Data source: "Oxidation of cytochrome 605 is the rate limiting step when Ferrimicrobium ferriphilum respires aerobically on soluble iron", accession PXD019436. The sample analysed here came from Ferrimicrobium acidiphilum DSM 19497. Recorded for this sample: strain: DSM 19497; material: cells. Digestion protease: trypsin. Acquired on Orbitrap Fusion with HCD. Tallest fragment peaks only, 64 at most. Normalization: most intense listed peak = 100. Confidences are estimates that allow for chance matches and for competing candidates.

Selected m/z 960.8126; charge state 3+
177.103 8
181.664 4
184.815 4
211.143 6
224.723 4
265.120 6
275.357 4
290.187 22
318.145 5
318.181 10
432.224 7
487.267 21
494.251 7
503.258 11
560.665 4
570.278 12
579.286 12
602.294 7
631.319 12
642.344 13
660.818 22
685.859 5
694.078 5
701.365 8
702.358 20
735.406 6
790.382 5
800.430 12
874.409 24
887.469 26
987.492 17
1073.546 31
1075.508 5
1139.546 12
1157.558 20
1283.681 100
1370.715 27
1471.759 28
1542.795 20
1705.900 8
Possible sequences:
- (+57.02)-FLNAQAGDLSTYATSPIWSVVDGPWK 0.75
Matched peaks: 1283.681 -> y_11, 1073.546 -> y_9, 1471.759 -> y_13, 1370.715 -> y_12, 887.469 -> y_8, 874.409 -> b_8, 290.187 -> a_2, 487.267 -> y_4, 702.358 -> b_6, 1157.558 -> b_11-H2O, 1542.795 -> y_14, 987.492 -> b_9, 642.344 -> y_11++, 800.430 -> y_7, 631.319 -> b_5, 503.258 -> b_4, 318.181 -> b_2, 701.365 -> y_6, 177.103 -> a_1, 432.224 -> b_3, 602.294 -> y_5, 265.120 -> internal-TY, 211.143 -> internal-PI, 685.859 -> y_12++